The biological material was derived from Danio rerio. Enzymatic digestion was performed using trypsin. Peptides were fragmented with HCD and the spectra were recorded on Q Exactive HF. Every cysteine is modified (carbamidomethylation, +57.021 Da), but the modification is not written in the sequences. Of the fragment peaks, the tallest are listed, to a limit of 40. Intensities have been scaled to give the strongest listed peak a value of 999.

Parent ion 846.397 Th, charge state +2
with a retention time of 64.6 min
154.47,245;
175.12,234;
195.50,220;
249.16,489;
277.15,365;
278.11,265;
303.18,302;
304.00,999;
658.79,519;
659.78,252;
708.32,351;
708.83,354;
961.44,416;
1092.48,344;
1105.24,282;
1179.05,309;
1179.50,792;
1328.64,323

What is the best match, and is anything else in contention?
YIVHSMWEDVEQR
Confidence: high, 99%

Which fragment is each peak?
mz,ion
1179.50,y9
658.79,y10 2+
249.16,a2
961.44,y7
277.15,b2
708.83,y11 2+ 13C
708.32,y11 2+
1092.48,y8
303.18,y2
175.12,y1

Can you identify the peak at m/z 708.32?
What appears at m/z 708.32 is y11 2+, namely the last 11 residues (VHSMWEDVEQR), charge 2+.